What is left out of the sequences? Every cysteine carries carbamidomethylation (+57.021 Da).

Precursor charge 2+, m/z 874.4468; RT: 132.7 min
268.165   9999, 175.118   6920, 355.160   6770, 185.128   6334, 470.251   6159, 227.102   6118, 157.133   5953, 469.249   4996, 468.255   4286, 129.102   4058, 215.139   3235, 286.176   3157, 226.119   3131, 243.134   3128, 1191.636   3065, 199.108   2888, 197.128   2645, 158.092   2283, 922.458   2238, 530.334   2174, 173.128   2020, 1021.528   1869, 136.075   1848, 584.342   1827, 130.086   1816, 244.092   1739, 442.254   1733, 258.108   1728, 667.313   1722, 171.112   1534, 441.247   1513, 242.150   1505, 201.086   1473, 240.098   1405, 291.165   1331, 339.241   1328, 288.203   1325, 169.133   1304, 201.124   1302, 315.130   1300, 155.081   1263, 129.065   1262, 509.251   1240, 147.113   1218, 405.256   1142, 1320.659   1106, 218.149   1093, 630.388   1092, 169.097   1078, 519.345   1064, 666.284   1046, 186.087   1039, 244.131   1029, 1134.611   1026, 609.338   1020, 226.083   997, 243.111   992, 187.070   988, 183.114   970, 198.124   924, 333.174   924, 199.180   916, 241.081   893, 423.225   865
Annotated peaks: 175.118 = y1 +R; 288.203 = y2 +L; 530.334 = y4 +EI; 922.458 = y7 +NYD; 1021.528 = y8 +V; 1134.611 = y9 +L; 1191.636 = y10 +G; 1320.659 = y11 +E; 243.134 = b2 +IE; 158.092 = y1-17; 215.139 = a2; 240.098 = internal AEG-18; 258.108 = internal AEG; 315.130 = internal ENA; 136.075 = imm(Y)
Proposed sequence: IENAEGLVNYDEILR (almost certain, 99%)
Modified residues: none
Formula: C76H122N20O27
Monoisotopic mass: 1746.8788 Da
Explained intensity: 24%
Bond coverage: 9 of 14
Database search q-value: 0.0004
Protein match: Pyruvate kinase (CHLRE_05g234700v5, A0A2K3DST4)
Location: 960-974
Species: Chlamydomonas reinhardtii
Observed mass: 1746.879 Da
Order not fixed by the main ion series: I1-E2, N3-A4, N9-D11, E12-I13

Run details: The biological source of the sample is Chlamydomonas reinhardtii. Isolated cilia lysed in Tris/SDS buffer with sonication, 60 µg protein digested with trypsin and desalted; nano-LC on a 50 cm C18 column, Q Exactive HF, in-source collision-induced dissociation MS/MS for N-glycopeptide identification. Recorded for this sample: strain: M32; genotype: wild type; material: isolated cilia. The protease here was trypsin. Recorded with HCD fragmentation (instrument: Q Exactive HF).